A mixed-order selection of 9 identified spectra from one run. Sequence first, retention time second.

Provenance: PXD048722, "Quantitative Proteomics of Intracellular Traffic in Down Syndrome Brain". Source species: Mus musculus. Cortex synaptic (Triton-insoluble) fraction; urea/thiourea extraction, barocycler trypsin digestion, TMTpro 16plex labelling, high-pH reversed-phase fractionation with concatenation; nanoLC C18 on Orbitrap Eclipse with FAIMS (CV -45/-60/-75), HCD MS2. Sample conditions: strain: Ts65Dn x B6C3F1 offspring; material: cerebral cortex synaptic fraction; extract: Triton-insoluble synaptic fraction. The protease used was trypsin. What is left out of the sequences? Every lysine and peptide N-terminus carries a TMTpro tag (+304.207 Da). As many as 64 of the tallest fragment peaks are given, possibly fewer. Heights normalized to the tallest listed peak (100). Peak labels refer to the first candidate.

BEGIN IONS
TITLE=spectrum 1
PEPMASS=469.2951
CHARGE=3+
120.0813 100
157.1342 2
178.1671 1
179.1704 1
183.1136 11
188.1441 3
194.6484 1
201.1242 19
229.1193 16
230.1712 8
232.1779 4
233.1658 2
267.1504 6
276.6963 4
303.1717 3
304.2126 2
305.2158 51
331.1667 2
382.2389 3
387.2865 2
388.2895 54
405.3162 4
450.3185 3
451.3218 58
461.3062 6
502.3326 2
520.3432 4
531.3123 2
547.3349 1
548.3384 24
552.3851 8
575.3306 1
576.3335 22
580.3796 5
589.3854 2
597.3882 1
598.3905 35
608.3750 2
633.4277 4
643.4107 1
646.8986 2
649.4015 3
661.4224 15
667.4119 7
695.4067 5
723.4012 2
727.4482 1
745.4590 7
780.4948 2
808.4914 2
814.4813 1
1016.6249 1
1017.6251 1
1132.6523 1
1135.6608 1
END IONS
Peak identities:
120.0813 → imm F
305.2158 → whole tag
451.3218 → y1
580.3796 → y2-H2O
598.3905 → y2
633.4277 → a4
643.4107 → b4-H2O
661.4224 → b4
727.4482 → y3-H2O
745.4590 → y3
780.4948 → a5
808.4914 → b5
Peptide candidates:
1. AVSVFFK, probability 85%
2. something else, probability 15%
Retention time: 103.6 min

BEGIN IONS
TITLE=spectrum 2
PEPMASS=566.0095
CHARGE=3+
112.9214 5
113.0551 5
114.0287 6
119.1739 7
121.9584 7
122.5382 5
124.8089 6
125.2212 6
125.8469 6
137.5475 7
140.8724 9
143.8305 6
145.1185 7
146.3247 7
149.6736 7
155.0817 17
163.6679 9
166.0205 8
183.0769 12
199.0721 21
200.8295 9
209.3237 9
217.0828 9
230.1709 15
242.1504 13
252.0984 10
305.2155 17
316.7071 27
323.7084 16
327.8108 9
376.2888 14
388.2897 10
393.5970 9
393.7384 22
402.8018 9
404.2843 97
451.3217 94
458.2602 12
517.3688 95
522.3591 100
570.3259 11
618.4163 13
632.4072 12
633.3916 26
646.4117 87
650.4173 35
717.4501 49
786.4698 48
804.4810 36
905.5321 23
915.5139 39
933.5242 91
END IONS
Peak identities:
199.0721 → internal SE-H2O
217.0828 → internal SE
242.1504 → internal IQ
305.2155 → whole tag
376.2888 → a1
404.2843 → b1
451.3217 → y1
517.3688 → b2
522.3591 → y2
618.4163 → a3
632.4072 → y3-H2O
633.3916 → y3-NH3
646.4117 → b3
650.4173 → y3
717.4501 → b4
786.4698 → b5-H2O
804.4810 → b5
905.5321 → a6
915.5139 → b6-H2O
933.5242 → b6
Peptide candidates:
1. VIEASEIQAK, probability 99%
Retention time: 116.4 min

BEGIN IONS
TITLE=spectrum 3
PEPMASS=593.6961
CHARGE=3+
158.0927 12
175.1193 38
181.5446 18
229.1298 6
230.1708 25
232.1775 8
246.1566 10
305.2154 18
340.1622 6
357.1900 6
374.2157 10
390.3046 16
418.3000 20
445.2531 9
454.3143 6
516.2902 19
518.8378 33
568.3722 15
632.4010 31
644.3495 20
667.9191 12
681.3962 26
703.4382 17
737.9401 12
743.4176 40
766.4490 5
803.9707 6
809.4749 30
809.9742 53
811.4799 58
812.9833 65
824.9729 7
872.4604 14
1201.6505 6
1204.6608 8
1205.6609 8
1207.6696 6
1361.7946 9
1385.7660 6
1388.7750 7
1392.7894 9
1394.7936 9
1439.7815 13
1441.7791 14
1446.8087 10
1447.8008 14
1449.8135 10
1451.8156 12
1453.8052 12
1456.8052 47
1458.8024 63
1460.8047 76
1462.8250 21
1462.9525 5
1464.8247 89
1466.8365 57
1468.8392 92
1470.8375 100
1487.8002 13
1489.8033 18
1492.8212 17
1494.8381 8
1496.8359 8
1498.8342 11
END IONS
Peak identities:
158.0927 → y1-NH3
175.1193 → y1
229.1298 → y2-NH3
246.1566 → y2
305.2154 → whole tag
357.1900 → y3-NH3
374.2157 → y3
390.3046 → a1
418.3000 → b1
445.2531 → y4
454.3143 → b3²⁺
516.2902 → y5
518.8378 → b4²⁺
568.3722 → b5²⁺
632.4010 → b6²⁺
644.3495 → y6
667.9191 → b7²⁺
681.3962 → y10²⁺
703.4382 → b8²⁺
743.4176 → y7
872.4604 → y8
1361.7946 → y10
Peptide candidates:
1. LGKEVQAAQAR, probability 99%
Retention time: 73.6 min

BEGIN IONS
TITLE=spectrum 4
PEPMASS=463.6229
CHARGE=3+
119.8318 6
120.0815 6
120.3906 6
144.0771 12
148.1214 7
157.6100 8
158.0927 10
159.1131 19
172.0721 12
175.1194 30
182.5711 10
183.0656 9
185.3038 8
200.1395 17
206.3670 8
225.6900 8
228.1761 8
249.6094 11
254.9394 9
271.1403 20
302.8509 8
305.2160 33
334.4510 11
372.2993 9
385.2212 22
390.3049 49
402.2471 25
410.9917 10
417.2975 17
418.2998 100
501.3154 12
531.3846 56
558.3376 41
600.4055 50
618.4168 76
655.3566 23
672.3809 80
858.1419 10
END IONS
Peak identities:
144.0771 → internal NG-CO
158.0927 → y1-NH3
172.0721 → internal NG
175.1194 → y1
271.1403 → internal VNG
305.2160 → whole tag
385.2212 → y3-NH3
390.3049 → a1
402.2471 → y3
418.2998 → b1
501.3154 → y4
531.3846 → b2
558.3376 → y5
600.4055 → b3-H2O
618.4168 → b3
655.3566 → y6-NH3
672.3809 → y6
Peptide candidates:
1. ILSVNGVNLR, probability 99%
Retention time: 143.1 min

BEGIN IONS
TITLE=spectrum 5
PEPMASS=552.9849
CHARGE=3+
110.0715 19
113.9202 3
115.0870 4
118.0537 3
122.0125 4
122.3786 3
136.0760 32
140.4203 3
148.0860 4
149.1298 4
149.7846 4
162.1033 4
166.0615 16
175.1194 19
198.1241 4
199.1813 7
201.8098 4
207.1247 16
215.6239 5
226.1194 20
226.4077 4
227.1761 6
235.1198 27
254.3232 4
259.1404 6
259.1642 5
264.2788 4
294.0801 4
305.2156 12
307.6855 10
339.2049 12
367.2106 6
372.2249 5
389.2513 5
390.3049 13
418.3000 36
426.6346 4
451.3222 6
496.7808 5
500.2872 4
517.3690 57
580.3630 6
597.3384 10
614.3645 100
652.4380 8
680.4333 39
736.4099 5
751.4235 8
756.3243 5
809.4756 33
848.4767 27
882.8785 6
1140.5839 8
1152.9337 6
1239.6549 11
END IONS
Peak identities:
110.0715 → imm H
136.0760 → imm Y
175.1194 → y1
198.1241 → internal PQ-CO
207.1247 → internal PH-CO
226.1194 → internal PQ
235.1198 → internal PH
259.1404 → y2-NH3
305.2156 → whole tag
307.6855 → y5²⁺
339.2049 → internal PQL
367.2106 → y6-H2O²⁺
372.2249 → y3-NH3
389.2513 → y3
390.3049 → a1
418.3000 → b1
500.2872 → y4-NH3
517.3690 → b2
597.3384 → y5-NH3
614.3645 → y5
652.4380 → a3
680.4333 → b3
751.4235 → y6
809.4756 → b4
848.4767 → y7
1140.5839 → y9
1239.6549 → y10
Peptide candidates:
1. IVYEPHPQLTR, probability 99%
Retention time: 93.5 min

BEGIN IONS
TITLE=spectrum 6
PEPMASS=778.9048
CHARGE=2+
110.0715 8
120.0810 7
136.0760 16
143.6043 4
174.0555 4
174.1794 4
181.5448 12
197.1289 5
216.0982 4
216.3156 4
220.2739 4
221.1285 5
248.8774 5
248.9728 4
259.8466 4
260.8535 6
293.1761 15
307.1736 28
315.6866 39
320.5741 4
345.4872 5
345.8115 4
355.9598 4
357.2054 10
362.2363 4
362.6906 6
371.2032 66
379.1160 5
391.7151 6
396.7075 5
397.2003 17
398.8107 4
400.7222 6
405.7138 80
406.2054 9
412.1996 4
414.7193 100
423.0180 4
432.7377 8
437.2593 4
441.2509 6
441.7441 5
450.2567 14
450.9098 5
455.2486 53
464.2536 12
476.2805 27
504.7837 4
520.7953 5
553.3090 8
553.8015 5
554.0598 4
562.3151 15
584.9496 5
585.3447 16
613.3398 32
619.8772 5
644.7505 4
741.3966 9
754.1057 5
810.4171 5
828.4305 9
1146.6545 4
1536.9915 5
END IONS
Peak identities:
110.0715 → imm H
120.0810 → imm F
136.0760 → imm Y
216.0982 → internal QS
362.2363 → b1
405.7138 → b5-H2O²⁺
406.2054 → b5-NH3²⁺
414.7193 → b5²⁺
455.2486 → b6-H2O²⁺
464.2536 → b6²⁺
476.2805 → b2
520.7953 → b7²⁺
562.3151 → b8-H2O²⁺
585.3447 → a3
613.3398 → b3
741.3966 → b4
810.4171 → b5-H2O
828.4305 → b5
Peptide candidates:
1. GNHQSVLTFYS, probability 99%
Retention time: 116.7 min

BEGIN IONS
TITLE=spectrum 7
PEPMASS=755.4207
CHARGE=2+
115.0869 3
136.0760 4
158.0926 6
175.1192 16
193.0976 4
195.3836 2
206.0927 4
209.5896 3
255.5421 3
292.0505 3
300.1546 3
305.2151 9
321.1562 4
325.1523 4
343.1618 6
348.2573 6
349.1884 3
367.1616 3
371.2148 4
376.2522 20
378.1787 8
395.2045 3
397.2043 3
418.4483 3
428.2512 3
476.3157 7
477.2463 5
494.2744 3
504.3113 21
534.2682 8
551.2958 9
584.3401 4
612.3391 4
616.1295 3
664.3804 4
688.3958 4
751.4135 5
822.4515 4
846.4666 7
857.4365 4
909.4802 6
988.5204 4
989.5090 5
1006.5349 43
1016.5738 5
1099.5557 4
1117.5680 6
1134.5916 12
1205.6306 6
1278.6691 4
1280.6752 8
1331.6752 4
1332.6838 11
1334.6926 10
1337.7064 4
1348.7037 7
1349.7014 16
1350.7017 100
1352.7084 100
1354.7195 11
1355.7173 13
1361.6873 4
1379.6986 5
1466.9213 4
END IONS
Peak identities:
136.0760 → imm Y
158.0926 → y1-NH3
175.1192 → y1
305.2151 → whole tag
321.1562 → y2-NH3
343.1618 → internal PSAS
348.2573 → a1
376.2522 → b1
378.1787 → y3-NH3
395.2045 → y3
476.3157 → a2
477.2463 → y4-NH3
494.2744 → y4
504.3113 → b2
534.2682 → y5-NH3
551.2958 → y5
584.3401 → b3-NH3
664.3804 → y6
688.3958 → b4
751.4135 → y7
822.4515 → y8
846.4666 → b6
909.4802 → y9
988.5204 → y10-H2O
989.5090 → y10-NH3
1006.5349 → y10
1016.5738 → b8
1117.5680 → y11-NH3
1134.5916 → y11
Peptide candidates:
1. AQPSASLGVGYR, probability 99%
Retention time: 82.9 min

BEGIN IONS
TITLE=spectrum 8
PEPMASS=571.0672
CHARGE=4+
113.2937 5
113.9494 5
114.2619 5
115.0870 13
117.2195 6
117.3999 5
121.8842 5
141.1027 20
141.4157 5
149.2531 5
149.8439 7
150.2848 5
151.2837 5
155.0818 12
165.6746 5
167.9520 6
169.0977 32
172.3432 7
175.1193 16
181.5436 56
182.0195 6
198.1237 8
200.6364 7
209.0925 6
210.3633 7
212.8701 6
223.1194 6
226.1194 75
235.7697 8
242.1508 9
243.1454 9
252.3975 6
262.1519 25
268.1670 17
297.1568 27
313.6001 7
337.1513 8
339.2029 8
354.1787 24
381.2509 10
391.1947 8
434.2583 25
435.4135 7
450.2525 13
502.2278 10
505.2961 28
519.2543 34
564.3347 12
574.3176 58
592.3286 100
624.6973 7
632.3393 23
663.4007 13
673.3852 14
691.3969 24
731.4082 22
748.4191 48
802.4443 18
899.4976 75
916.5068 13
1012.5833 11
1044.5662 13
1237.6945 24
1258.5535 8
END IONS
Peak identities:
141.1027 → internal PA-CO
155.0818 → internal GP
169.0977 → internal PA
175.1193 → y1
198.1237 → internal QP-CO
226.1194 → internal QP
242.1508 → internal QL
262.1519 → y2
268.1670 → internal PAV
297.1568 → internal PAQ
339.2029 → internal PQL
354.1787 → internal QPQ
381.2509 → internal LPAV
391.1947 → y3
434.2583 → b1
450.2525 → y8²⁺
502.2278 → y4-NH3
505.2961 → b2
519.2543 → y4
564.3347 → a3
574.3176 → b3-H2O
592.3286 → b3
632.3393 → y5
663.4007 → a4
673.3852 → b4-H2O
691.3969 → b4
731.4082 → y6
748.4191 → b5
802.4443 → y7
899.4976 → y8
916.5068 → b7
1012.5833 → y9
1044.5662 → b8
1237.6945 → y11
Peptide candidates:
1. EASVGPAQPQLPAVLQESR, probability 99%
Retention time: 140.9 min

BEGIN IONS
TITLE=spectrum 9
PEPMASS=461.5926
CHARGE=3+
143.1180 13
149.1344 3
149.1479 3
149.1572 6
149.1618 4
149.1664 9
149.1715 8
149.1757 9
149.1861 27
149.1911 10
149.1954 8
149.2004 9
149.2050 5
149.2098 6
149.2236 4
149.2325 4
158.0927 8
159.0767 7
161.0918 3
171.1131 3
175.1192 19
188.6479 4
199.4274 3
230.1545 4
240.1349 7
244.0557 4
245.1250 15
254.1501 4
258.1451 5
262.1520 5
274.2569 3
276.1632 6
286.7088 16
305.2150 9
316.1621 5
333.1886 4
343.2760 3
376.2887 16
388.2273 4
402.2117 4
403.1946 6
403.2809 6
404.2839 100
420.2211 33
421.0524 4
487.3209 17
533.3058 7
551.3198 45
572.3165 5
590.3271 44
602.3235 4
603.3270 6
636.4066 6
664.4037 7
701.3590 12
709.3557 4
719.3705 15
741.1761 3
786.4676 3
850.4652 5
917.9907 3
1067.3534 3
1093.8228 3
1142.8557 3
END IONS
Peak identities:
143.1180 → internal GI-CO
158.0927 → y1-NH3
159.0767 → internal SA
171.1131 → internal GI
175.1192 → y1
240.1349 → internal GIS-H2O
245.1250 → y2-NH3
258.1451 → internal GIS
262.1520 → y2
305.2150 → whole tag
316.1621 → y3-NH3
333.1886 → y3
376.2887 → a1
402.2117 → y4-H2O
403.1946 → y4-NH3
404.2839 → b1
420.2211 → y4
487.3209 → b2-CH4SO
533.3058 → y5
551.3198 → b2
572.3165 → y6-H2O
590.3271 → y6
636.4066 → a3
664.4037 → b3
701.3590 → y7-H2O
719.3705 → y7
786.4676 → b5-CH4SO
850.4652 → b5
Peptide candidates:
1. VM(+15.99)LEGISASR, probability 99%
Retention time: 100.6 min